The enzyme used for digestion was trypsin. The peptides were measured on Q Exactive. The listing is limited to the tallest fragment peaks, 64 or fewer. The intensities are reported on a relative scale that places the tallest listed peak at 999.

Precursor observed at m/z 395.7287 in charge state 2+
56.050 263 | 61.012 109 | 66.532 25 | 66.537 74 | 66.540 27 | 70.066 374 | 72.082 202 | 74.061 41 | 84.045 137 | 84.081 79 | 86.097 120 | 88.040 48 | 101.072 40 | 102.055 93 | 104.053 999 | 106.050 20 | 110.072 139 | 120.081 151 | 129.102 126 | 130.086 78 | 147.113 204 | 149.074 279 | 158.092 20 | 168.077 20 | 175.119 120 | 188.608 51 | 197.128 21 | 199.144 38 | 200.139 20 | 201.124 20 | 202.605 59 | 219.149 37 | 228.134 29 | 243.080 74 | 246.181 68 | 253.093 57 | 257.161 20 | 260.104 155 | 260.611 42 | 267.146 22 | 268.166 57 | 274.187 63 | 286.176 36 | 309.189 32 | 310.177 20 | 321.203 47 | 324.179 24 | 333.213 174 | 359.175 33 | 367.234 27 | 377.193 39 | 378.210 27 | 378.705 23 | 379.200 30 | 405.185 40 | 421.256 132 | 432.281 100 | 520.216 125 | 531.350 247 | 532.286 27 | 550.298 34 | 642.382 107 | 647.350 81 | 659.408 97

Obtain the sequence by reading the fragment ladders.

At charge 2+, a precursor m/z of 395.7287 gives a neutral mass of 789.443 Da.

We read the y series from the C-terminus, starting from water plus a proton (19.018):
y1 147.113: +128.095 = K
y2 246.181: +99.068 = V
y3 333.213: +87.032 = S
y4 432.281: +99.068 = V
y5 531.350: +99.069 = V
y6 659.408: +128.058 = Q
From the end of the y ladder to the whole peptide (MH+): 131.04 = M

From a start of one proton (1.007), the b ions read from the N-terminal end:
b2 260.104: +259.097 = possibly C(+57.02) + V, or M + Q (order not shown)
b3 359.175: +99.071 = V

The spectrum is assigned to MQVVSVK, calculated mass 789.442 Da.

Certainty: very high
Fragment matches:
  147.113 y(1)
  246.181 y(2)
  333.213 y(3)
  432.281 y(4)
  531.350 y(5)
  659.408 y(6)
  260.104 b(2)
  359.175 b(3)
  129.102 y(1)-H2O
  130.086 y(1)-NH3
  642.382 y(6)-NH3
  321.203 y(6)-H2O²⁺
  243.080 b(2)-NH3
  199.144 VV internal
  200.139 QV-CO internal
  228.134 QV internal
  268.166 VVS-H2O internal
  286.176 VVS internal
  72.082 imm V
  84.045 imm Q-NH3
  84.081 imm K-NH3
  101.072 imm Q
  104.053 imm M